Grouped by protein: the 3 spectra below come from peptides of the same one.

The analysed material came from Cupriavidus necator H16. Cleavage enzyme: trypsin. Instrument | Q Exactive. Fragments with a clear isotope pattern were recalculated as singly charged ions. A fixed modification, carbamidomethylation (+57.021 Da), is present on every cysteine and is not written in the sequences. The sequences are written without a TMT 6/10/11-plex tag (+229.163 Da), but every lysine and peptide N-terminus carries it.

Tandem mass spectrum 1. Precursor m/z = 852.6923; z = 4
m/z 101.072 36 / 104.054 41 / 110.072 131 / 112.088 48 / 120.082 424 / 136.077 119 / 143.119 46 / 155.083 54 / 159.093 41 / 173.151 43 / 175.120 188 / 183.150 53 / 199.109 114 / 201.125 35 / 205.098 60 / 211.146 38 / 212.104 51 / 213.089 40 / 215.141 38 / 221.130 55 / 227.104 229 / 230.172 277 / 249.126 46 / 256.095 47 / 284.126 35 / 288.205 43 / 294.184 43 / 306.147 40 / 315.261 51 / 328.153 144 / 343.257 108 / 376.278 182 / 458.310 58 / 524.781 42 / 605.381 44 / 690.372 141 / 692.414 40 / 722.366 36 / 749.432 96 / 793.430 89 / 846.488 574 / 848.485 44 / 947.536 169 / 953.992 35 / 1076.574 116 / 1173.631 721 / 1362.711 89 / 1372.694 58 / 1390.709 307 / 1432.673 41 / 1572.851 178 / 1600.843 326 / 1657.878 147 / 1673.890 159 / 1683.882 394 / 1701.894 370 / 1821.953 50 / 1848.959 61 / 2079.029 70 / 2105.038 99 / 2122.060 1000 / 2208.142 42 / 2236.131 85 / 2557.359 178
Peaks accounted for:
104.054  imm M
112.088  imm R-NH3
120.082  imm F
155.083  internal PG
175.120  y1
183.150  internal PL-CO
199.109  internal TP
205.098  internal FG
211.146  internal PL
215.141  internal LT
221.130  internal TF-CO
227.104  internal PE
230.172  tag ion
249.126  internal TF
288.205  y2
306.147  internal TFG
315.261  a1
328.153  internal PET
343.257  b1
458.310  y4
524.781  b7(2+)
605.381  y5
690.372  b4
692.414  y6
749.432  y7
846.488  y8
947.536  y9
1076.574  y10
1173.631  y11
1362.711  a11
1372.694  b11-H2O
1390.709  b11
1572.851  a13
1600.843  b13
1673.890  a14
1683.882  b14-H2O
1701.894  b14
1848.959  b15
2105.038  b18-NH3
2122.060  b18
First choice: LTMDMARPGSTPLTFGTDLPETPGSFGILR
Conf.: 0.99

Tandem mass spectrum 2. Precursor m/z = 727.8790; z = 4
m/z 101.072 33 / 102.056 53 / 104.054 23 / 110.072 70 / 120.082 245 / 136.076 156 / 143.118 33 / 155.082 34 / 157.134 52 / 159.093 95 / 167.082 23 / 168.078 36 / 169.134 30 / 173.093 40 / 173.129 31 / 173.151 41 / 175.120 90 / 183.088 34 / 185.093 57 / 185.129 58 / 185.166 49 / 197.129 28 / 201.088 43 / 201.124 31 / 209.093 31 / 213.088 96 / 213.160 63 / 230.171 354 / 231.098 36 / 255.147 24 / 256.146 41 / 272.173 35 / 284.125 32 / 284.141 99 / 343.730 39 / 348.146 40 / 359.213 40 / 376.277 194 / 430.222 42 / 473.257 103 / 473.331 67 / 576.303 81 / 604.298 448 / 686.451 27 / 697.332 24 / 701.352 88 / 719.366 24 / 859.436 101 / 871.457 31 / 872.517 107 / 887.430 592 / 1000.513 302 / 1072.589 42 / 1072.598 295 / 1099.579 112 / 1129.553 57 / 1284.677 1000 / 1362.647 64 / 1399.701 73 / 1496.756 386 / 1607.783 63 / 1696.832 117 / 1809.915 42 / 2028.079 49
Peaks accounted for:
102.056  imm E
104.054  imm M
157.134  internal LA-CO
159.093  imm W
173.093  internal AE-CO
175.120  y1
185.093  internal PD-CO
185.129  internal LA
185.166  internal LV-CO
201.088  internal AE
213.088  internal PD
213.160  internal LV
230.171  tag ion
255.147  y2-NH3
256.146  internal PW-CO
272.173  y2
284.125  internal PDA
284.141  internal PW
343.730  y4(2+)
359.213  b1
473.257  b3
576.303  a4
604.298  b4
686.451  y4
701.352  b5
859.436  a6
872.517  y6
887.430  b6
1000.513  b7
1072.598  y8
1099.579  b8
1284.677  y10
1399.701  y11
1496.756  y12
1607.783  y13-H2O
1696.832  y14
1809.915  y15
First choice: EGGMPWLVLAEPDPDAEGEGKPR
Conf.: 0.99

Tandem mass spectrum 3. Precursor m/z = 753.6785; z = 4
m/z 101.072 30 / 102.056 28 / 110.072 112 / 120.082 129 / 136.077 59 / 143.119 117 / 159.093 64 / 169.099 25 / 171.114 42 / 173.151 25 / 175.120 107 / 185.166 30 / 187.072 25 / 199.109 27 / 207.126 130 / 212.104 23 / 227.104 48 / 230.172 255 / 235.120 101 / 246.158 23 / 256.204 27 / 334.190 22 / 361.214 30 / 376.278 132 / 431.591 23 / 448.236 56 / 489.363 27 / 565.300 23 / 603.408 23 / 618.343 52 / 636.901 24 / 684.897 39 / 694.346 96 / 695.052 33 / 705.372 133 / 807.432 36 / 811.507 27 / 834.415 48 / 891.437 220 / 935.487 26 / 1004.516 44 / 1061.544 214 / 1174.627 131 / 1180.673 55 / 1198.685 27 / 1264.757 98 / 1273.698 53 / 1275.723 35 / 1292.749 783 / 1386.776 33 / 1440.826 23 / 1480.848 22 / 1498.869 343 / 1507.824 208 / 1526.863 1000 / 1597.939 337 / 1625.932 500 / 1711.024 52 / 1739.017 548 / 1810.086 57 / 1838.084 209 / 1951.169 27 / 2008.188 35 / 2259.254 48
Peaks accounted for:
101.072  imm Q
102.056  imm E
110.072  imm H
120.082  imm F
143.119  internal LG-CO
171.114  internal LG
175.120  y1
187.072  internal GE
207.126  internal PH-CO
230.172  tag ion
235.120  internal PH
246.158  y2
334.190  internal PHV
361.214  b1
448.236  y4
565.300  b3
618.343  y6
684.897  y14-H2O(2+)
694.346  b4
705.372  y7
807.432  b5
834.415  y8
891.437  y9
935.487  b6
1004.516  y10
1061.544  y11
1174.627  y12
1264.757  a7
1273.698  y13
1275.723  b7-NH3
1292.749  b7
1386.776  y14
1498.869  a9
1526.863  b9
1597.939  a10
1625.932  b10
1711.024  a11
1739.017  b11
1810.086  a12
1838.084  b12
1951.169  b13
2008.188  b14
First choice: MFGELQKPHVLVLGLGESGLAMAR
Conf.: 0.99

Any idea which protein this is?
UDP-N-acetylmuramoylalanine--D-glutamate ligase (murD, Q0K6M2).

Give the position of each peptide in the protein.
MFGELQKPHVLVLGLGESGLAMAR (1-24), LTMDMARPGSTPLTFGTDLPETPGSFGILR (242-271), EGGMPWLVLAEPDPDAEGEGKPR (272-294).

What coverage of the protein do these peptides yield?
Covered residues: 77/503 (15%).